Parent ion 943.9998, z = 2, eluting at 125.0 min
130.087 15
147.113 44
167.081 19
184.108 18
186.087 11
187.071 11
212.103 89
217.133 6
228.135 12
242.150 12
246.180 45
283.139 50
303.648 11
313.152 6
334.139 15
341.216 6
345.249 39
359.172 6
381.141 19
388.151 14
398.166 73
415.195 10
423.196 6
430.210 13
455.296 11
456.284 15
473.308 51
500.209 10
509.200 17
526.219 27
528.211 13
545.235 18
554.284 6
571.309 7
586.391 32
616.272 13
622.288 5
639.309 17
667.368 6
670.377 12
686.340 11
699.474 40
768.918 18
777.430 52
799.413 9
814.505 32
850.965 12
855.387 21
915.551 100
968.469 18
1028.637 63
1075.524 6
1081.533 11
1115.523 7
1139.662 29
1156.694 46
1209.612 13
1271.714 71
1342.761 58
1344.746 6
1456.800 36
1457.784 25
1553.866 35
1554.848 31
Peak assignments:
mz,ion
130.087,y1-NH3
147.113,y1
184.108,int PN-CO
186.087,int NA
187.071,b2
212.103,int PN
228.135,int QV
242.150,int QL
246.180,y2
283.139,int PNA
334.139,b3
341.216,int LQV
345.249,y3
359.172,int FPN
398.166,int PNAD
430.210,int FPNA
455.296,y4-H2O
456.284,y4-NH3
473.308,y4
528.211,b5-NH3
545.235,b5
586.391,y5
616.272,b6
639.309,int PNADQL
699.474,y6
768.918,y14-NH3++
777.430,y14++
814.505,y7
850.965,y15++
915.551,y8
1028.637,y9
1139.662,y10-NH3
1156.694,y10
1271.714,y11
1342.761,y12
1456.800,y13
Peptide: ADFPNADQLTDLLQVVK
Posterior probability: 99%
Other possibilities: none found
PTMs: none
Elemental formula: C84H135N21O28
Calculated mass: 1885.9785 Da
Precursor error: +3.4 ppm
Cleavages seen: 15 of 16
Measured neutral mass: 1885.985 Da
Residues whose order the peaks leave open: A1-D2

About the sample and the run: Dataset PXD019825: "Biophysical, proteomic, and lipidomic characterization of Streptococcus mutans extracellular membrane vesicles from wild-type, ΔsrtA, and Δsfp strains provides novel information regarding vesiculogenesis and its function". Species: Streptococcus mutans serotype C. Sample conditions: material: cytoplasmic membrane; medium: Terleckyj defined medium; genotype: sfp deletion. The digesting enzyme was trypsin. MS/MS acquired on Q Exactive HF.